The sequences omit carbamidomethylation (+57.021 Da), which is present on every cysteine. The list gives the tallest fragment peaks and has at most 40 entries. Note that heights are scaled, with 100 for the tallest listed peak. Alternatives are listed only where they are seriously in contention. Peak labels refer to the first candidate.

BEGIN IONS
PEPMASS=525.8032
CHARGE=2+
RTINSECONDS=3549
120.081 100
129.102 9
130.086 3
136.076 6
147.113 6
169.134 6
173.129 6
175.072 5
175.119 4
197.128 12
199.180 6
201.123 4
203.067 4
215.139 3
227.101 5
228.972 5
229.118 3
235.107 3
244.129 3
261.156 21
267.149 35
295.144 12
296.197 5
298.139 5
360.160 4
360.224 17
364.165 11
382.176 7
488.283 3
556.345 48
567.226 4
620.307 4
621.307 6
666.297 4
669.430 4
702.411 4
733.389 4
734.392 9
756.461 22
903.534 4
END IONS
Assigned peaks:
y(1): 147.113
y(3): 261.156
y(4): 360.224
y(6): 556.345
y(7): 669.430
y(8): 756.461
y(9): 903.534
b(2): 295.144
b(3): 382.176
y(1)-H2O: 129.102
y(1)-NH3: 130.086
y(3)-NH3: 244.129
b(3)-H2O: 364.165
a(2): 267.149
int PV-CO: 169.134
int SI-CO: 173.129
int PV: 197.128
int SI: 201.123
int FS: 235.107
int PVV: 296.197
imm. F: 120.081
Sequences that fit: {"FFSIPVVGGK": "99%"}
Molecular formula: C52H79N11O12
Calculated mass: 1049.5910 Da
Share of listed intensity explained: 79%
Cleavages seen: 7 of 9
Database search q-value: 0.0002
Observed mass: 1049.592 Da

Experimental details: Recorded for this sample: organism: Metallosphaera javensis and Candidatus Micrarchaeota ARM-1; material: whole cells; treatment: co-culture with symbiont ARM-1. The enzyme used for digestion was trypsin. Which instrument and fragmentation? Orbitrap Exploris 480 and HCD.